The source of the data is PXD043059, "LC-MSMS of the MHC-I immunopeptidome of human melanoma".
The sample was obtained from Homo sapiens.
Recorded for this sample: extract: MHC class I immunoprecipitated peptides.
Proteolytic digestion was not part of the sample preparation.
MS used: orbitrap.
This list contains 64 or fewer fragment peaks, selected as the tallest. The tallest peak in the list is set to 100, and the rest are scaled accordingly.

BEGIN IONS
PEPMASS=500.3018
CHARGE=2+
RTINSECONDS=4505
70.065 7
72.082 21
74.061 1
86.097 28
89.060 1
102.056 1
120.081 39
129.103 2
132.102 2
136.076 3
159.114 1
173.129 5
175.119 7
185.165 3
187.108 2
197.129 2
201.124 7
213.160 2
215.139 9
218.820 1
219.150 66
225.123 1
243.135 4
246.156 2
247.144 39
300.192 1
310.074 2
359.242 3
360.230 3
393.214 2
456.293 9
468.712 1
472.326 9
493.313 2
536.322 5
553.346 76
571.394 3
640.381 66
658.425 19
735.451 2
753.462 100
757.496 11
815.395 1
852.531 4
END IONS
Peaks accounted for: immonium P 70.07; immonium V 72.08; immonium L/I 86.10; immonium F 120.08; int IS-28 173.13; y1 175.12; int VI-28 185.17; int IS 201.12; int VI 213.16; a2 219.15; b2 247.14; int VIS 300.19; y3 359.24; b3 360.23; y4 456.29; y5-17 536.32; y5 553.35; y6 640.38; y7-18 735.45; y7 753.46; y8 852.53
Peptide call: FVISPPALR
Probability correct: 99%
Modified residues: none
Formula: C48H78N12O11
Theoretical neutral mass: 998.5913 Da
Error: -2.3 ppm
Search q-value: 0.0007
Protein match: Protein ELYS (AHCTF1, Q8WYP5)
Protein's organism: Homo sapiens
Neutral mass: 998.589 Da
Residues the ladder does not order: A7-L8